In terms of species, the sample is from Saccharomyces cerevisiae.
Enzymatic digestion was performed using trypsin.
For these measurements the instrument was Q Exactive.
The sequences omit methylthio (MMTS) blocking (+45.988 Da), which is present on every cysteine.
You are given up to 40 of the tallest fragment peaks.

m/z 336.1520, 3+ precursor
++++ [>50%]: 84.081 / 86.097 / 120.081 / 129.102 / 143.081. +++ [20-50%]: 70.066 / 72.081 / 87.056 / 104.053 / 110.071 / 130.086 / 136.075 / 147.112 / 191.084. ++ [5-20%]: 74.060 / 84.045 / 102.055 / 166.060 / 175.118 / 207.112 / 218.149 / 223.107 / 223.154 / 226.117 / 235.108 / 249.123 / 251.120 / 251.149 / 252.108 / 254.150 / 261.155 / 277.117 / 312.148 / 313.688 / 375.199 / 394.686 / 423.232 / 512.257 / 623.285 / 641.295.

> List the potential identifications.
1. SMFEHNNK (prob. 0.99)

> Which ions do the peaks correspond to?
74.060,y1++
84.045,E-H2O immonium
84.081,K-NH3 immonium
87.056,N immonium
102.055,E immonium
104.053,M immonium
110.071,H immonium
120.081,F immonium
129.102,y1-H2O
130.086,y1-NH3
147.112,y1
191.084,a2
261.155,y2
312.148,y5-H2O++
375.199,y3
394.686,y6++
512.257,y4
623.285,y5-H2O
641.295,y5

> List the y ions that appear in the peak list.
y1, y2, y3, y4, y5 and y6.